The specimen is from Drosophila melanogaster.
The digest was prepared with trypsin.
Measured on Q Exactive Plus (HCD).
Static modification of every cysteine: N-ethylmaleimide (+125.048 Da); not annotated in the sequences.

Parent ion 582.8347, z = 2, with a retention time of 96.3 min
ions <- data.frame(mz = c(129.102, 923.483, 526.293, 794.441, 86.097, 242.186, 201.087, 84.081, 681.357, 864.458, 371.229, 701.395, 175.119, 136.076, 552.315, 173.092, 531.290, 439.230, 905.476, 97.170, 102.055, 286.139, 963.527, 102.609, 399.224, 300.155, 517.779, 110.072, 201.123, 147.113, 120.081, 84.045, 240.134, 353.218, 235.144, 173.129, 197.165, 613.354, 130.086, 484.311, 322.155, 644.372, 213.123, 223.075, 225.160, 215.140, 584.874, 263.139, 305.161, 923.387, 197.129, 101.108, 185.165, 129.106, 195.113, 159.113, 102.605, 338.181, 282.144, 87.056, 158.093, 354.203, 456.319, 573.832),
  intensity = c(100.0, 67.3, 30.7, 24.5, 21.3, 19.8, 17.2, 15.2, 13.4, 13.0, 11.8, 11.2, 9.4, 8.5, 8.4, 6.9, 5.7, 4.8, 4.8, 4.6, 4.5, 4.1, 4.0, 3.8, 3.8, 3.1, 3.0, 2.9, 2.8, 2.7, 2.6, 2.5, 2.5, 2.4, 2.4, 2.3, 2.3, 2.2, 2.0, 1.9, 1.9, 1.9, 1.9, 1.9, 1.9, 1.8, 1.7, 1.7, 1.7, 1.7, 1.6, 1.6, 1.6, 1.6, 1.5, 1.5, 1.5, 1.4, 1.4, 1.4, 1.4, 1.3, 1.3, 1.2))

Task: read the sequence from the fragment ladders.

Precursor m/z = 582.8347, charge = 2+, neutral mass = 1163.655 Da.

Series: y; read from: C-terminus; start: water plus a proton (19.018):
y1 175.119: +156.101 = R
y2 338.181: +163.062 = Y
y3 439.230: +101.049 = T
y4 552.315: +113.085 = L/I
y5 681.357: +129.042 = E
y6 794.441: +113.084 = L/I
y7 923.483: +129.042 = E
Final y -> MH+: 241.18 = a gap consistent with K + L/I

b ions read from the N-terminal end; the starting point is a proton (1.007):
b2 242.186: +241.179 = a gap consistent with K + L/I
b3 371.229: +129.043 = E
b4 484.311: +113.082 = L/I
b5 613.354: +129.043 = E

Partial sequence: (241.179 Da)ELELTYR. I and L are not distinguished.

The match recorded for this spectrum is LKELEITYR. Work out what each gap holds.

241.179: LK, 241.179 by calculation
Calculated mass 1163.655 Da; observed 1163.655 Da.

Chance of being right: 0.99
What each peak is:
imm. E-H2O	84.045
imm. K-NH3	84.081
imm. L/I	86.097
imm. K	101.108
imm. E	102.055
imm. Y	136.076
y1-NH3	158.093
y1	175.119
int. IT-H2O	197.129
int. IT	215.140
b2-NH3	225.160
b2	242.186
y2	338.181
b3-H2O	353.218
b3-NH3	354.203
b3	371.229
y3	439.230
a4	456.319
b4	484.311
y8-NH3^2	517.779
y8^2	526.293
y4	552.315
precursor-H2O^2	573.832
b5	613.354
y5	681.357
y6	794.441
y7-H2O	905.476
y7	923.483
Probably mixed in: AEVYGIEQVR [z=2] - b2 201.087, b3 300.155, y4 531.290, y5 644.372, y6 701.395, y7 864.458, y8 963.527